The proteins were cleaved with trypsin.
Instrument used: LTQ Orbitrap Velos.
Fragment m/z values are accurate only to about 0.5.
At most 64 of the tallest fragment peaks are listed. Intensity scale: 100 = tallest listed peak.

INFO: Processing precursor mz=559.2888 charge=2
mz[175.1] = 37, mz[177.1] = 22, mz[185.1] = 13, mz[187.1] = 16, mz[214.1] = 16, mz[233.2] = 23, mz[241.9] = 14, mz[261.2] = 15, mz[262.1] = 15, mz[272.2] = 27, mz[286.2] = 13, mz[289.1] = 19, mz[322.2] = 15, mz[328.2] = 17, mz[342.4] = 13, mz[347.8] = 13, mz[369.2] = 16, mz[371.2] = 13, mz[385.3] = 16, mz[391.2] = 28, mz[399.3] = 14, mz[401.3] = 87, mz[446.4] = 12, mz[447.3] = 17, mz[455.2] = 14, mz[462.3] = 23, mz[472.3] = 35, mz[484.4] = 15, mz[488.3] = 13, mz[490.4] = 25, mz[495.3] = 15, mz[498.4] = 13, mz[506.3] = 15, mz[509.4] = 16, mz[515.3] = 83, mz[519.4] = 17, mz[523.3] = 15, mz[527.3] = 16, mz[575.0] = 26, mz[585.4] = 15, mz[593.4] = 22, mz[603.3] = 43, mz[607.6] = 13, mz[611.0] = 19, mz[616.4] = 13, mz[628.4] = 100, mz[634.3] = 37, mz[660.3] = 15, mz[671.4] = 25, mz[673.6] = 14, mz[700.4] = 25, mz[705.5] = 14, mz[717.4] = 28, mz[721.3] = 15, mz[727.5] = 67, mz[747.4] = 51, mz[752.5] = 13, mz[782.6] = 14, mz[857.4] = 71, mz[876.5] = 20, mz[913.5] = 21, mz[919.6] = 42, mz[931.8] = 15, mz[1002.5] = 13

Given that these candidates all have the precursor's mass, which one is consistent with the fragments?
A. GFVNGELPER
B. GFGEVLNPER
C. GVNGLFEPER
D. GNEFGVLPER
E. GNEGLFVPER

B
For the b and y ions, the match counts are 6 for A, 11 for B, 4 for C, 3 for D and 3 for E.

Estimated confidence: 99%
Ion assignments: 175.1 [y1], 401.3 [y3], 515.3 [y4], 628.4 [y5], 727.5 [y6], 913.5 [y8], 391.2 [b4], 490.4 [b5], 603.3 [b6], 717.4 [b7], 286.2 [y2-H2O], 187.1 [b2-H2O], 472.3 [b5-H2O], 585.4 [b6-H2O], 700.4 [b7-NH3], 177.1 [a2]